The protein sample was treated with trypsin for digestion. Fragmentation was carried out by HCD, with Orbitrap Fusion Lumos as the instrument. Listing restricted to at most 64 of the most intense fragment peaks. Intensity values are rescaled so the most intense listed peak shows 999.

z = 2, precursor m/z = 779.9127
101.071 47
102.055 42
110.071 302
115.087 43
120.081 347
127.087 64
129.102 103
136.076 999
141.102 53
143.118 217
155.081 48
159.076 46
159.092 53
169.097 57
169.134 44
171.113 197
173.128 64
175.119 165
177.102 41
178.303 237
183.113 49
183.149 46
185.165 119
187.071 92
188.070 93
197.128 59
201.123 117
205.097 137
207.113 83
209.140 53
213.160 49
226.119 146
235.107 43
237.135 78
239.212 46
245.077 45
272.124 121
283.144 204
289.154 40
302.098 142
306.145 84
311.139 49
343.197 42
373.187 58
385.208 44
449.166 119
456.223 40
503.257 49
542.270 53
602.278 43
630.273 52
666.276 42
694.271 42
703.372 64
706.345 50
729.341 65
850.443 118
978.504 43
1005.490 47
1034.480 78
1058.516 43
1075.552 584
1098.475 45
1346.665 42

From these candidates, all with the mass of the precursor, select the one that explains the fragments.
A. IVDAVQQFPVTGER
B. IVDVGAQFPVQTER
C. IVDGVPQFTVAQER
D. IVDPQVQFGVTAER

Option C: IVDGVPQFTVAQER.

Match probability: 99%
What each peak is:
101.071 → immonium Q
102.055 → immonium E
120.081 → immonium F
175.119 → y1
185.165 → a2
213.160 → b2
272.124 → internal-VDG
373.187 → internal-PQF
385.208 → b4
503.257 → y4
703.372 → y6
850.443 → y7
978.504 → y8
1058.516 → y9-NH3
1075.552 → y9
1346.665 → y12